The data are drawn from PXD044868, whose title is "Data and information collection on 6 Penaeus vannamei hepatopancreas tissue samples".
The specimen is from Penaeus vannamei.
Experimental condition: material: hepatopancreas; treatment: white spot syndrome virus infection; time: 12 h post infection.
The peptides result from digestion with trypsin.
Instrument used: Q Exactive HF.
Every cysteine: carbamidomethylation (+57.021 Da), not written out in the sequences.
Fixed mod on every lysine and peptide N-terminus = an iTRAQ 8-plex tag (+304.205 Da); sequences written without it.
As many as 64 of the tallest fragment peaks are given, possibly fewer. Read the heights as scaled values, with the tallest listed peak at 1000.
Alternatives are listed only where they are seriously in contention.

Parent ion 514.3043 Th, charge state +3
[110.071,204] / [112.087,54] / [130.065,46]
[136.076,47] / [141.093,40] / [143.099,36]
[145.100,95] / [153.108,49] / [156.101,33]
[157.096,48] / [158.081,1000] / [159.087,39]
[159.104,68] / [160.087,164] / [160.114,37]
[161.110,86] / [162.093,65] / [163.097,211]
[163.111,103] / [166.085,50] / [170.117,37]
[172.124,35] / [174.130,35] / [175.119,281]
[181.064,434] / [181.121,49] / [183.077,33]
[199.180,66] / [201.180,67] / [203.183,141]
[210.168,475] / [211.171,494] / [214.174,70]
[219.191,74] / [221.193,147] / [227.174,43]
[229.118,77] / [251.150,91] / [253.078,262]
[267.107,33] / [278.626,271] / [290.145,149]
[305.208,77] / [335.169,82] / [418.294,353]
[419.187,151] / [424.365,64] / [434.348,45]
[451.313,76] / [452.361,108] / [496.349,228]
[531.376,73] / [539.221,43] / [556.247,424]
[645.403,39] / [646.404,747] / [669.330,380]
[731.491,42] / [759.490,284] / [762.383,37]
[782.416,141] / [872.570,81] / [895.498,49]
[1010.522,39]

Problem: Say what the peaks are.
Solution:
imm H	110.071
imm R-17	112.087
y1	175.119
y4^2+	278.626
y2	290.145
y5^2+	335.169
b1	418.294
y3	419.187
b2	531.376
y4-17	539.221
y4	556.247
b3	646.404
y5	669.330
a4	731.491
b4	759.490
y6	782.416
b5	872.570
y7	895.498
y8	1010.522

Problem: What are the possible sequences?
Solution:
1. LLDLLLHEDR	firm

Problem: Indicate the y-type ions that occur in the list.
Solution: y1, y2, y3, y4, y5, y6, y7 and y8.